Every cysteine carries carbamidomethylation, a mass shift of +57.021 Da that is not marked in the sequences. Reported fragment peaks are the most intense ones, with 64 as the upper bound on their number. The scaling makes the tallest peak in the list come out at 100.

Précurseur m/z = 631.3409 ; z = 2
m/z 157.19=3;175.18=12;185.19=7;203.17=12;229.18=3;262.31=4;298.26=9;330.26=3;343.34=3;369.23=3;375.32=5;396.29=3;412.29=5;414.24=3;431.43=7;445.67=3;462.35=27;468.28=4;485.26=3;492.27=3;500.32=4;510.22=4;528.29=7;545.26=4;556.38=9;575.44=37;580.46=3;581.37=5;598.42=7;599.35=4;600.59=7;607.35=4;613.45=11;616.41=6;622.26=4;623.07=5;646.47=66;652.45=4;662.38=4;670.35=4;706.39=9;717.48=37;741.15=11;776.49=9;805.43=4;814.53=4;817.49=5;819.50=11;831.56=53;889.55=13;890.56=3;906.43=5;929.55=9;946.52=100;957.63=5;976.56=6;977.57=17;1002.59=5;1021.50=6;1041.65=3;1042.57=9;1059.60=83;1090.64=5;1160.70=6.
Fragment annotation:
262.31: y2 +SR
375.32: y3 +L
462.35: y4 +S
575.44: y5 +L
646.47: y6 +A
717.48: y7 +A
831.56: y8 +N
946.52: y9 +D
1059.60: y10 +L
1160.70: y11 +T
203.17: b2 +TT
545.26: b5 +LDN
616.41: b6 +A
157.19: y1-H2O
814.53: y8-NH3
929.55: y9-NH3
1041.65: y10-H2O
1042.57: y10-NH3
185.19: b2-H2O
298.26: b3-H2O
528.29: b5-NH3
598.42: b6-H2O
670.35: b7-NH3
175.18: y1 or a2
Proposed peptide: TTLDNAALSLSR (99%)
Modified residues: none
Monoisotopic mass: 1260.6674 Da
Bond coverage: 10 of 11
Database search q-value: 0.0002
Order taken from the database: S11-R12

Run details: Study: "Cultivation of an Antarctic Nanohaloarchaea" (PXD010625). Sample conditions: run type: fraction series; organism: Candidatus Nanohaloarchaeum antarcticus with Halorubrum lacusprofundi (enrichment co-culture); material: cells (whole cell protein extract); extract: SDS-PAGE gel slice, in-gel trypsin digest; fraction: gel slice 95-175 kDa. Protein cleavage by trypsin. Instrument of acquisition: Orbitrap Fusion Lumos. Fragments were measured at unit resolution, so match them within 0.5 m/z.